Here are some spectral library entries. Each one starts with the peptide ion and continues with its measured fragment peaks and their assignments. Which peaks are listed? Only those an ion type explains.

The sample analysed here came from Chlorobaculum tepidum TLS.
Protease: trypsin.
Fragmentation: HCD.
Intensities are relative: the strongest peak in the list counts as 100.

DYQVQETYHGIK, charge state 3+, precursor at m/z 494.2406
200.14, 13 <int QV-CO>;
228.13, 11 <int QV>;
251.10, 100 <a2+>;
258.11, 4 <int QE>;
279.10, 8 <b2+>;
317.22, 14 <y3+>;
407.16, 5 <b3+>;
454.28, 15 <y4+>;
479.24, 12 <y8-H2O++>;
479.74, 17 <y8-NH3++>;
537.78, 3 <y9++>;
592.81, 11 <y10-H2O++>;
593.30, 12 <y10-NH3++>;
617.34, 11 <y5+>;
718.39, 18 <y6+>;
829.42, 7 <y7-H2O+>;
847.43, 24 <y7+>;
958.47, 13 <y8-NH3+>;
975.49, 13 <y8+>
Probability: 99%